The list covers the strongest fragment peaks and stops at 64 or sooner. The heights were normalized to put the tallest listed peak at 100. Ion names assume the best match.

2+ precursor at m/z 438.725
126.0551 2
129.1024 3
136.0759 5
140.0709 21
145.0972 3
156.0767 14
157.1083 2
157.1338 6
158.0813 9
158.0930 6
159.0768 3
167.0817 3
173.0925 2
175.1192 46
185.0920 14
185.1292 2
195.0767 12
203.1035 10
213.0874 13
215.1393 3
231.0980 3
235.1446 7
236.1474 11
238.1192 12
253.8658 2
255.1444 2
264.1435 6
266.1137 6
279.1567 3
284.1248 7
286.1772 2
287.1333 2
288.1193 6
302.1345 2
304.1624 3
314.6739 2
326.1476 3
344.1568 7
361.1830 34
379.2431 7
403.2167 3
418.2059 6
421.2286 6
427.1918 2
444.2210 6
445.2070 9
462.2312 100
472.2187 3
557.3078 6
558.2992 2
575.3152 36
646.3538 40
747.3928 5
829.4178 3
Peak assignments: 175.1192 (y1), 304.1624 (y2), 361.1830 (y3), 462.2312 (y4), 575.3152 (y5), 646.3538 (y6), 231.0980 (b2), 302.1345 (b3), 157.1083 (y1-H2O), 158.0930 (y1-NH3), 287.1333 (y2-NH3), 344.1568 (y3-NH3), 444.2210 (y4-H2O), 445.2070 (y4-NH3), 557.3078 (y5-H2O), 279.1567 (y5-H2O(2+)), 314.6739 (y6-H2O(2+)), 213.0874 (b2-H2O), 284.1248 (b3-H2O), 203.1035 (a2), 145.0972 (internal TA-CO), 157.1338 (internal AL-CO), 159.0768 (internal TG), 173.0925 (internal TA), 185.1292 (internal AL), 215.1393 (internal LT), 286.1772 (internal TAL), 288.1193 (internal TGE)
Putative IDs:
1) ETALTGER: 0.99
Mods: none
From protein: FAD-linked oxidoreductase fmqD (fmqD, Q4WLW6)
Residues: 162-169
Observed mass: 875.435 Da

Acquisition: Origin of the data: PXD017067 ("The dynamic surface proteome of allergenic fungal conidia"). Experimental condition: material: resting conidia. Proteolytic enzyme: trypsin. Source instrument: Q Exactive.